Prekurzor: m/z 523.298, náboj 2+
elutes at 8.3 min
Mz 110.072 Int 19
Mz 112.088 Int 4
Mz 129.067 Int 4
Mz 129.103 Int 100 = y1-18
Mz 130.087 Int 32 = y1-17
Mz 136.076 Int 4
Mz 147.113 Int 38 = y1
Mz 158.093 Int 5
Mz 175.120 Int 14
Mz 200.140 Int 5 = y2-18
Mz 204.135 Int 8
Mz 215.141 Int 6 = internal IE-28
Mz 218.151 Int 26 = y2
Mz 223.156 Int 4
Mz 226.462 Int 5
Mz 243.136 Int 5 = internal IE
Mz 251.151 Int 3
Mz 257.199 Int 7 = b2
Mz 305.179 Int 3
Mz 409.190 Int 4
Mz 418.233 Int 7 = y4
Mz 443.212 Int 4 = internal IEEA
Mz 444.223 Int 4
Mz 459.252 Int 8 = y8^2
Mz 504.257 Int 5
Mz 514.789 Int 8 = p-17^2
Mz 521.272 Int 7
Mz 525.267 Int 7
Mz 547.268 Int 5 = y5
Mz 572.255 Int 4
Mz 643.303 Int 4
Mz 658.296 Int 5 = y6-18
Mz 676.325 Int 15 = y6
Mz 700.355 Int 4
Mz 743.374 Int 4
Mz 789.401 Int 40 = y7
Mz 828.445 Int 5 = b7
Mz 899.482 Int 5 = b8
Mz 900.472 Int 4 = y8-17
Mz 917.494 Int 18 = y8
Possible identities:
1) KKIEEAEAK, 0.99
Mods: none | Molecular formula: C45H80N12O16 | Calculated mass: 1044.5815 Da | Matched intensity: 75% | Measured neutral mass: 1044.581 Da | Residues the ladder does not order: A6-E7

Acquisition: The proteins were cleaved with trypsin. The technique used to fragment the peptides was HCD.